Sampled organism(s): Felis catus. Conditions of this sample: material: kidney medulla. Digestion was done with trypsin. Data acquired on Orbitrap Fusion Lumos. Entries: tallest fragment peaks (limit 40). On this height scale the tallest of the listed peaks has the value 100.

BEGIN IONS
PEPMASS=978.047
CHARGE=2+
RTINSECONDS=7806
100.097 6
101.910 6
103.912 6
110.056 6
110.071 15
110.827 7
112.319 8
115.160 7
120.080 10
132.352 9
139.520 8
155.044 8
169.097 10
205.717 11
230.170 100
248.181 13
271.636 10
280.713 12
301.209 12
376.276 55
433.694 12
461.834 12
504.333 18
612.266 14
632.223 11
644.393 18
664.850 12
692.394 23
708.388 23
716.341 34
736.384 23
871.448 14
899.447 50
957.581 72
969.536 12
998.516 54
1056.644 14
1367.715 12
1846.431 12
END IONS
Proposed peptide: (+229.16)-AGYSQYVPEILEK(+229.16) (90%)
Mods: a TMT 6/10/11-plex tag on the N-terminus and a TMT 6/10/11-plex tag on K13
Monoisotopic mass: 1954.0817 Da
Bonds covered: 5 of 12
From protein: PROP1-like PPR domain-containing protein (LRPPRC, A0ABI7XU63)
Location: 315-327
Neutral mass: 1954.079 Da
Order taken from the database: G2-Q5, P8-E12
Explained peaks:
m/z 230.170: tag ion
m/z 301.209: b1
m/z 376.276: y1
m/z 708.388: a5
m/z 736.384: b5
m/z 871.448: a6
m/z 899.447: b6
m/z 957.581: y6
m/z 969.536: p-NH3^2+
m/z 998.516: b7
m/z 1056.644: y7